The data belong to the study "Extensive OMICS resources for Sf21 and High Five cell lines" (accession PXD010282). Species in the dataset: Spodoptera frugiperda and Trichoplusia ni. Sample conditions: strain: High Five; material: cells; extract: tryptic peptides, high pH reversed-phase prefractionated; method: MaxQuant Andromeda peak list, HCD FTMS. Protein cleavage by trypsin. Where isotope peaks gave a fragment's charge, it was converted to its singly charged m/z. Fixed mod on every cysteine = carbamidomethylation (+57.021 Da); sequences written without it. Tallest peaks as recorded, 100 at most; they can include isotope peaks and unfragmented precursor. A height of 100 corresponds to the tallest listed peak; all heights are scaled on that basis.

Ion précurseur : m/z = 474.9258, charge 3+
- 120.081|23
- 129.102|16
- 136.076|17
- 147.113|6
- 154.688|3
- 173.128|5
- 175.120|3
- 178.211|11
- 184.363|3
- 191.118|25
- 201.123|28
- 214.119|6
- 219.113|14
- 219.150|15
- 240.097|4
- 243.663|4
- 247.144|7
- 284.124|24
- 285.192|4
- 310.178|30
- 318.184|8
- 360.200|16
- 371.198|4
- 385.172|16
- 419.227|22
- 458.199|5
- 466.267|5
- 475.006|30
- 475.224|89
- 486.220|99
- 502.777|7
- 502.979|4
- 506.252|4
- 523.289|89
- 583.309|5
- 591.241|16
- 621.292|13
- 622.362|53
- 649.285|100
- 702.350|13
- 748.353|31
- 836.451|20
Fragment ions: 147.113: y_1, 310.178: y_2, 466.267: y_4, 523.289: y_5, 622.362: y_6, 836.451: y_8, 502.777: y_10²⁺, 219.113: b_2, 318.184: b_3, 419.227: b_4, 702.350: b_7, 129.102: y_1-H2O, 506.252: y_5-NH3, 191.118: a_2, 173.128: internal-VT-CO, 201.123: internal-VT, 214.119: internal-VGG, 219.150: internal-FV-CO, 247.144: internal-FV, 284.124: internal-PAD, 385.172: internal-TPAD, 120.081: immonium F, 136.076: immonium Y
Top candidate: AFVTPADVVGGVYK
Estimated confidence: 99%
PTMs: none; Elemental formula: C67H103N15O19; Calculated monoisotopic mass: 1421.7555 Da; Share of listed intensity explained: 50%; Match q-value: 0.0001